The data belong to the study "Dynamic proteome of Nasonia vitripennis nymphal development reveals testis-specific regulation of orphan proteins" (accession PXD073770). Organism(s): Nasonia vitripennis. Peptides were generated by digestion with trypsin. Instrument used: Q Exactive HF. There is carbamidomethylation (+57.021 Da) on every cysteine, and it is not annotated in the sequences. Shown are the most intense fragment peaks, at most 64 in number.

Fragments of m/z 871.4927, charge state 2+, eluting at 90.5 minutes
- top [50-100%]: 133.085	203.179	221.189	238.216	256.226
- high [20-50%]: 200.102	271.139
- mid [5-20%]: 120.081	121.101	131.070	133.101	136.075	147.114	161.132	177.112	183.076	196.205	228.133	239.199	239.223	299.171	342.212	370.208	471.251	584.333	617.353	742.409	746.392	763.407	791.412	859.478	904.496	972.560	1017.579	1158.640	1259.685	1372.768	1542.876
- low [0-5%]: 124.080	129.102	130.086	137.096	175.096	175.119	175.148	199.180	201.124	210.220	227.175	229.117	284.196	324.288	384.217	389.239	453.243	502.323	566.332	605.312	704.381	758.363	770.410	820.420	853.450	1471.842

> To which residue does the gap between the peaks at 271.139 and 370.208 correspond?
The gap comes to 99.069. The residue that fits is valine (V), residue mass 99.068.

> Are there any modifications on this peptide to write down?
No modification to report.

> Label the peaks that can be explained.
y1 147.114
y3 389.239
y4 502.323
y5 617.353
y6 746.392
y7 859.478
y8 972.560
y9 1158.640
y10 1259.685
y11 1372.768
y12 1471.842
y13 1542.876
b2 200.102
b3 271.139
b4 370.208
y1-H2O 129.102
y1-NH3 130.086
b2-NH3 183.076
b6-H2O 566.332
a4 342.212
int AVL 284.196
int QAV 299.171

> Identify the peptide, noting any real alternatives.
1) AQAVLTWILEDIIEK - 99%

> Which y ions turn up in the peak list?
y1, y3, y4, y5, y6, y7, y8, y9, y10, y11, y12 and y13.

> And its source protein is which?
Uncharacterized protein (A0A7M7HC85), residues 36 to 50.

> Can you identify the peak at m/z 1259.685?
The signal at m/z 1259.685 corresponds to y10, namely the last 10 residues (TWILEDIIEK), charge 1+.

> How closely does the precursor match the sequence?
The theoretical m/z is 871.4904, which gives an error of +2.7 ppm.